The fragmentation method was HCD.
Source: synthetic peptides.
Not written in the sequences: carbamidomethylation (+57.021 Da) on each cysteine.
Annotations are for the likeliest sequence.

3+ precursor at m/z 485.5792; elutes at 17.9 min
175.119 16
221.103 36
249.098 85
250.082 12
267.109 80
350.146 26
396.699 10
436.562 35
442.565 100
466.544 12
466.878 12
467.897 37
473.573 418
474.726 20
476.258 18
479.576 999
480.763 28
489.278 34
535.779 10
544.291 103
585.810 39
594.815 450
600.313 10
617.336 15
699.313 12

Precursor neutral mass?
Multiplying (m/z − 1.00728) by 3 gives a neutral mass of 1453.716 Da.

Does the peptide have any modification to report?
No modification to report.

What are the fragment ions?
175.119 [y1 +R], 489.278 [y4 +NSL], 617.336 [y5 +Q], 544.291 [y8++ +QRW], 594.815 [y9++ +T], 442.565 [y10+++ +H], 267.109 [b2 +EH], 600.313 [y5-NH3], 535.779 [y8-NH3++], 585.810 [y9-H2O++], 249.098 [b2-H2O], 350.146 [b3-H2O], 474.726 [b7-H2O++], 479.576 [precursor-H2O+++]

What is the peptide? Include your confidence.
1. EHTQRWQNSLR (near certain)